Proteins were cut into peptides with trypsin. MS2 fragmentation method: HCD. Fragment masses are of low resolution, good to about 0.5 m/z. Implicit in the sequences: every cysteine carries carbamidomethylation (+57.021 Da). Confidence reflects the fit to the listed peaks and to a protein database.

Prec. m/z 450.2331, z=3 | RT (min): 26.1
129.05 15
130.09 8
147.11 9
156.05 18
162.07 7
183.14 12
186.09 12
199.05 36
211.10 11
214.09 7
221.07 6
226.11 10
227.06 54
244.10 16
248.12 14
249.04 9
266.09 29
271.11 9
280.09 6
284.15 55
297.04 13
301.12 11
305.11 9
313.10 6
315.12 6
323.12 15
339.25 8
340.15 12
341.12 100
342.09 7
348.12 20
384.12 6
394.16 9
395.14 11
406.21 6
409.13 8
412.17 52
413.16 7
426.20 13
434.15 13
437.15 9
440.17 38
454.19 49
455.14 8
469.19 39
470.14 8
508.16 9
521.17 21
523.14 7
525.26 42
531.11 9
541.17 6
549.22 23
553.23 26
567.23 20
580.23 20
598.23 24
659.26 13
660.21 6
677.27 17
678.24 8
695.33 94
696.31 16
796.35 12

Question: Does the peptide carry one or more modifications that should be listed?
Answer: None to report.

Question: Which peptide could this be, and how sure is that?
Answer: LPENVTPEGQHK - 0.99

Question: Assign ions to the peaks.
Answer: 695.33 y6, 284.15 y2, 412.17 y3, 454.19 b4, 525.26 a5, 469.19 y4, 266.09 y2-H2O or y7+++, 553.23 b5, 598.23 y5, 580.23 y5-H2O, 348.12 y6++, 696.31 y6 13C, 129.05 y1-H2O, 426.20 a4, 340.15 b3, 796.35 y7, 183.14 a2, 395.14 y3-NH3, 211.10 b2, 147.11 y1, 394.16 y3-H2O, 437.15 b4-NH3, 470.14 y4 13C, 455.14 b4 13C, 339.25 y6-H2O++, 413.16 y3 13C

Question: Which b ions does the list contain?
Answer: b2, b3, b4 and b5.